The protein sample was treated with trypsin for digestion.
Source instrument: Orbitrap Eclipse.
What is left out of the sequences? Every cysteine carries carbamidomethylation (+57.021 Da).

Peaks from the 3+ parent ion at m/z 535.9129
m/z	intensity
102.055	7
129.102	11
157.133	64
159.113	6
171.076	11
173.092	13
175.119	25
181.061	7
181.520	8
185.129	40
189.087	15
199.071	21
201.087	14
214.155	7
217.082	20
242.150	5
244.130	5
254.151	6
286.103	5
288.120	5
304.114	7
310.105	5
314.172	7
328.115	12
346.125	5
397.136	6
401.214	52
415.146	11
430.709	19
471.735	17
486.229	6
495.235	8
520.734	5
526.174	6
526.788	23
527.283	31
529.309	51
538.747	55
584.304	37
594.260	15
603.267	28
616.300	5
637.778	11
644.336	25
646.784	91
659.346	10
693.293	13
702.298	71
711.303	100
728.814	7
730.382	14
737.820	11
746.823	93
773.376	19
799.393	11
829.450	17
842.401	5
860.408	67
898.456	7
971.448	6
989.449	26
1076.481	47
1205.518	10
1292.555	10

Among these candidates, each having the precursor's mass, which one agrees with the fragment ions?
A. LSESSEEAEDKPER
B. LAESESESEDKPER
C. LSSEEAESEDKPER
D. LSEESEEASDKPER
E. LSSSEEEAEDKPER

Answer: B
Matched ions (b and y): 8 for A, 19 for B, 12 for C, 7 for D and 8 for E.

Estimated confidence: 0.99
Interpreted peaks:
102.055: imm E
157.133: a2
173.092: int AE-CO
175.119: y1
185.129: b2
189.087: int ES-CO
199.071: int ES-H2O
201.087: int AE
217.082: int ES
244.130: int DK
286.103: int SES-H2O
288.120: int AES
304.114: int SES
314.172: b3
328.115: int ESE-H2O
346.125: int ESE
401.214: y3
430.709: y7++
486.229: y8-H2O++
495.235: y8++
529.309: y4
538.747: y9++
594.260: b11-H2O++
603.267: b11++
637.778: y11-H2O++
644.336: y5
646.784: y11++
702.298: y12-H2O++
711.303: y12++
737.820: y13-H2O++
746.823: y13++
773.376: y6
842.401: y7-H2O
860.408: y7
971.448: y8-H2O
989.449: y8
1076.481: y9
1205.518: b11
1292.555: y11